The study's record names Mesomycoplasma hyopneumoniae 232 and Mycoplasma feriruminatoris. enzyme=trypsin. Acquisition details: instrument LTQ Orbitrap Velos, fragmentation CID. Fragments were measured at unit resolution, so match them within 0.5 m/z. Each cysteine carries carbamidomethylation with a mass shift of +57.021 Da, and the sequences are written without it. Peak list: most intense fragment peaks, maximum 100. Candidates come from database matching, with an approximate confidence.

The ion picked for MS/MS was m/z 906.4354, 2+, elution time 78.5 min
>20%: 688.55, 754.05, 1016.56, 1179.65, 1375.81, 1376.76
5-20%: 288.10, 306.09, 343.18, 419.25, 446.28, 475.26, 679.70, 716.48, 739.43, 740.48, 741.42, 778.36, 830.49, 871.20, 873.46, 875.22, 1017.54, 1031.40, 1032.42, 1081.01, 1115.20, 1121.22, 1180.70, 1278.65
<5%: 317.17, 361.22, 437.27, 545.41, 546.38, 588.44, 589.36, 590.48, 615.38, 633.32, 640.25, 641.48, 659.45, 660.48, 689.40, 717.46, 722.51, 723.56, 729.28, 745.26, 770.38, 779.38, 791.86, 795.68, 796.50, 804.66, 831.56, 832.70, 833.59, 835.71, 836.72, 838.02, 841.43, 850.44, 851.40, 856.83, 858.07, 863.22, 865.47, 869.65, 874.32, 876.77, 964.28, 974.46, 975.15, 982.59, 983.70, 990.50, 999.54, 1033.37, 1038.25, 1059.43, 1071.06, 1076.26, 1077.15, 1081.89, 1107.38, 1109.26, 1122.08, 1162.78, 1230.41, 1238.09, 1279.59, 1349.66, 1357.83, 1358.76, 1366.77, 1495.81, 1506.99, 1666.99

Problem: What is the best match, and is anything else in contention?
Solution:
#1 GFTMPVYDANGNVEGLK: firm

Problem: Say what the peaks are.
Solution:
ion	m/z
y3	317.17
y4	446.28
y5	545.41
y6	659.45
y7	716.48
y8	830.49
y10	1016.56
y11	1179.65
y12	1278.65
y13	1375.81
y13^2	688.55
y14^2	754.05
b3	306.09
b4	437.27
b6	633.32
b9	982.59
b13	1366.77
b14	1495.81
y10-NH3	999.54
y13-NH3	1358.76
b3-H2O	288.10
b4-H2O	419.25
b6-H2O	615.38
b7-H2O	778.36
b13-NH3	1349.66
y7 13C	717.46
b7-H2O 13C	779.38
y8 13C	831.56
y10 13C	1017.54
y11 13C	1180.70
y12 13C	1279.59
y13 13C	1376.76